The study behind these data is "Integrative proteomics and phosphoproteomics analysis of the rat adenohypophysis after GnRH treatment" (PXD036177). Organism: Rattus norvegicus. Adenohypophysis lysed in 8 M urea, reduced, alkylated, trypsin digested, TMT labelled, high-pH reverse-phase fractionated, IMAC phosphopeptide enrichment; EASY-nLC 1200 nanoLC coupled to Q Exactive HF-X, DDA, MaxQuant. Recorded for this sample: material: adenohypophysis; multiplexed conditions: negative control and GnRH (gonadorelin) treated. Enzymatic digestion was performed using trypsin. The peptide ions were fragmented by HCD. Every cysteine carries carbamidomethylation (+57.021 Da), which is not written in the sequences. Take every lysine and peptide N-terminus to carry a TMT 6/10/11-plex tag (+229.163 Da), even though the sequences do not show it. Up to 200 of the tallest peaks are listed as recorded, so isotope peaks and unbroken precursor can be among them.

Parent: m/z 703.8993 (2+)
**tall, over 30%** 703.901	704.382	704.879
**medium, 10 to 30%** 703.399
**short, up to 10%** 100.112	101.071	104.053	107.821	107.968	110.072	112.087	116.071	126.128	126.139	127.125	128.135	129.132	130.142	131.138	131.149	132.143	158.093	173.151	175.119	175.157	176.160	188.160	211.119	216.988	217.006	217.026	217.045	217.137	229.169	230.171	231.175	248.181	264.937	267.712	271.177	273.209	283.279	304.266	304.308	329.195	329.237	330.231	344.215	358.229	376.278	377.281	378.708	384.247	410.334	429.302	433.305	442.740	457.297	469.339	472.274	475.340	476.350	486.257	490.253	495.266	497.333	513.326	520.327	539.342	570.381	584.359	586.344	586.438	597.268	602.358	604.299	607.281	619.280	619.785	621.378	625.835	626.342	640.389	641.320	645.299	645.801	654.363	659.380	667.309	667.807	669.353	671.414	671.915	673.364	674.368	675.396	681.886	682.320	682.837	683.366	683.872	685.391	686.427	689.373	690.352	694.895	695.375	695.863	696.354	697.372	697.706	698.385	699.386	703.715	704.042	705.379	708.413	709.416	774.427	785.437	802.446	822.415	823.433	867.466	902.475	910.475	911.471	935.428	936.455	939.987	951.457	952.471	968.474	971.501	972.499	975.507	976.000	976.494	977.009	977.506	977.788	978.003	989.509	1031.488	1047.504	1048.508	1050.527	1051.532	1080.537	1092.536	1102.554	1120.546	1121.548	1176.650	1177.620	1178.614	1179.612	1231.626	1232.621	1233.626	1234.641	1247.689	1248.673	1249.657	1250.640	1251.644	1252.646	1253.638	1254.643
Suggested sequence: PGLSDSTSGK
P(correct): 90%
Error: +1.6 ppm; Share of listed intensity explained: 32%; Precursor neutral mass: 1405.784 Da; Residues whose order the peaks leave open: P1-G2
Assignments:
126.13,tag reporter
127.13,tag reporter
128.14,tag reporter
129.13,tag reporter
130.14,tag reporter
131.14,tag reporter
131.15,tag reporter
132.14,tag reporter isotope
230.17,tag ion
231.18,tag ion isotope
376.28,y1
377.28,y1 isotope
384.25,b2
433.31,y2
469.34,a3
497.33,b3
520.33,y3
584.36,b4
621.38,y4
694.90,p-18^2
699.39,b5
703.90,p^2
708.41,y5
709.42,y5 isotope
823.43,y6
910.48,y7
911.47,y7 isotope